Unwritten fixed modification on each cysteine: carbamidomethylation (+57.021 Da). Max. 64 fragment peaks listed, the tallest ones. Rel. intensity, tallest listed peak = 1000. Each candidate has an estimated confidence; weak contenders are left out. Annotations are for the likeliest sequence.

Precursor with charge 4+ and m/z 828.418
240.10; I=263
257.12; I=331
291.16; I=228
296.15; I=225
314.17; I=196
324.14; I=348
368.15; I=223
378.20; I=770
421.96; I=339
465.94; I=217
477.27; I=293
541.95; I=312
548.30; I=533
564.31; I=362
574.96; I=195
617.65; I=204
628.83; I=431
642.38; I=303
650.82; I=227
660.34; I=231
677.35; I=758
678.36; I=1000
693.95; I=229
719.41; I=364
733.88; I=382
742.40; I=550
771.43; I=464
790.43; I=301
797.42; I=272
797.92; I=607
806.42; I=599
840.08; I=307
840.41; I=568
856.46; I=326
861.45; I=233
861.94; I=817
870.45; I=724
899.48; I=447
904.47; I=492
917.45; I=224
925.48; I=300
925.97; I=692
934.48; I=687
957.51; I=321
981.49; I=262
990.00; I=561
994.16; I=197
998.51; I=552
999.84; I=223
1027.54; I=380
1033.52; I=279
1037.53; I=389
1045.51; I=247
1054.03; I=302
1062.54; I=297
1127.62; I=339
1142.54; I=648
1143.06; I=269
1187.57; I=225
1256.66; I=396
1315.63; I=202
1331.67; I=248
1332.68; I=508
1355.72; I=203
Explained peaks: 719.41 (y(6)), 856.46 (y(7)), 957.51 (y(8)), 1127.62 (y(10)), 564.31 (y(10)++), 1256.66 (y(11)), 628.83 (y(11)++), 1355.72 (y(12)), 678.36 (y(12)++), 742.40 (y(13)++), 806.42 (y(14)++), 870.45 (y(15)++), 934.48 (y(16)++), 998.51 (y(17)++), 1062.54 (y(18)++), 999.84 (y(25)+++), 1037.53 (y(26)+++), 314.17 (b(3)), 642.38 (b(6)), 771.43 (b(7)), 899.48 (b(8)), 1027.54 (b(9)), 1187.57 (b(10)), 1315.63 (b(11)), 733.88 (y(13)-NH3++), 797.42 (y(14)-H2O++), 797.92 (y(14)-NH3++), 861.45 (y(15)-H2O++), 861.94 (y(15)-NH3++), 925.48 (y(16)-H2O++), 925.97 (y(16)-NH3++), 990.00 (y(17)-NH3++), 1054.03 (y(18)-NH3++), 257.12 (internal QQ)
Leading candidate: AEISKLEQQCQQQQQQVEGLTHSLKSER
Match confidence: 99%
Next best: nothing close
Modified residues: only the fixed ones
Formula: C136H228N44O50S
Calculated mass: 3309.6372 Da
Intensity explained: 59%
Taxon: Mus musculus
Observed mass: 3309.643 Da

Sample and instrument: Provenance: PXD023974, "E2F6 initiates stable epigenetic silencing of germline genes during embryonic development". Taxon: Mus musculus. Sample details: strain: E14TG2a embryonic stem cells; material: nuclear extract; genotype: 3xHA-E2F6 expressing; treatment: anti-HA immunoprecipitation. MS instrument: Q Exactive Plus.